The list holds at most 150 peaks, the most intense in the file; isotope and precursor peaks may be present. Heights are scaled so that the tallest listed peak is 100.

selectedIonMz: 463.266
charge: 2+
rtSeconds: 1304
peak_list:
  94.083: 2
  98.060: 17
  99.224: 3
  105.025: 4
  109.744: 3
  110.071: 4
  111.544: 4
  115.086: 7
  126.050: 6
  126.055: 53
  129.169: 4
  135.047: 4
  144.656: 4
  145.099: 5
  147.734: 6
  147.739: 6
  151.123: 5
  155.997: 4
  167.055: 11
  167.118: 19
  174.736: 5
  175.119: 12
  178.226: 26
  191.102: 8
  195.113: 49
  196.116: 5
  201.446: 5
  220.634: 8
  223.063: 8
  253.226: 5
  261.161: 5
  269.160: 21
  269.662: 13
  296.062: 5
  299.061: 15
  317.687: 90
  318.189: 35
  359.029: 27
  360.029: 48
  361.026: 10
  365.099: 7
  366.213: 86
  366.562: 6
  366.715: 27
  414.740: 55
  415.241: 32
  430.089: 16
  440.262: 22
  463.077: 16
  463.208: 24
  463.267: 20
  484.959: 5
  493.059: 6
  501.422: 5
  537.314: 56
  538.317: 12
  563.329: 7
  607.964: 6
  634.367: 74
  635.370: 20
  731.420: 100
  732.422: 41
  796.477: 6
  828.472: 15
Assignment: PPPPPPPAR [secure, 99%]
Modified residues: none | Formula: C44H68N12O10 | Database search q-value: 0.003 | Observed mass: 924.517 Da | Specificity: one end was not made by the enzyme | Order not fixed by the main ion series: P6-A8
Peak identities: [(175.119, "y_1"), (440.262, "y_4"), (220.634, "y_4^2+"), (537.314, "y_5"), (269.160, "y_5^2+"), (634.367, "y_6"), (317.687, "y_6^2+"), (731.420, "y_7"), (366.213, "y_7^2+"), (828.472, "y_8"), (414.740, "y_8^2+"), (195.113, "b_2"), (167.118, "a_2"), (463.267, "prec^2+"), (196.116, "b_2 13C"), (269.662, "y_5^2+ 13C"), (318.189, "y_6^2+ 13C"), (366.715, "y_7^2+ 13C"), (415.241, "y_8^2+ 13C"), (538.317, "y_5 13C"), (635.370, "y_6 13C"), (732.422, "y_7 13C")]

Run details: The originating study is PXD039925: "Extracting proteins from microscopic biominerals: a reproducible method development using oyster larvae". Derived from Magallana hongkongensis. The sample: material: larval shell; time: larva. The protease used was trypsin. Acquisition details: instrument Orbitrap Fusion Lumos, fragmentation HCD.